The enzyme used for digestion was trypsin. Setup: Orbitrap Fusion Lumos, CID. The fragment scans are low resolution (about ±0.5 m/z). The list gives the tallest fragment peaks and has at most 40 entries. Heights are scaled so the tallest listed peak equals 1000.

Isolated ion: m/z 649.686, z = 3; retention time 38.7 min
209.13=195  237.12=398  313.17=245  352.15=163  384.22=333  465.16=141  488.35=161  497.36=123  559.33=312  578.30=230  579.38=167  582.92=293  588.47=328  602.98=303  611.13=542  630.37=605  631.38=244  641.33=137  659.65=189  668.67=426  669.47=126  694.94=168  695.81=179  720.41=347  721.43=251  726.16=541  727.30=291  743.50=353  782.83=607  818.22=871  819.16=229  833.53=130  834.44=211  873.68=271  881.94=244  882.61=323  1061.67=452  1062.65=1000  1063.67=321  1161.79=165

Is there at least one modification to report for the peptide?
No.

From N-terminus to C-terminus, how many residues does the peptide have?
It has 18 residues.

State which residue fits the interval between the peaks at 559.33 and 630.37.
The residue mass of alanine (A) is 71.04, which matches the gap of 71.04.

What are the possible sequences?
ALQAIDDRPSHLAALAER (99%)

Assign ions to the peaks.
488.35 = y(4), 559.33 = y(5) +A, 630.37 = y(6) +A, 743.50 = y(7) +L, 611.13 = y(11)^2+, 668.67 = y(12)^2+ +D, 726.16 = y(13)^2+ +D, 782.83 = y(14)^2+ +I, 818.22 = y(15)^2+ +A, 881.94 = y(16)^2+ +Q, 588.47 = y(16)^3+, 313.17 = b(3) +ALQ, 384.22 = b(4) +A, 497.36 = b(5) +I, 602.98 = b(11)^2+, 694.94 = b(13)^2+ +LA, 659.65 = b(12)^2+ or y(12)-H2O^2+, 631.38 = y(6) iso1

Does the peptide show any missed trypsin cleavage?
No, none.

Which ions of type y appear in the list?
y4, y5, y6, y7, y11, y12, y13, y14, y15 and y16.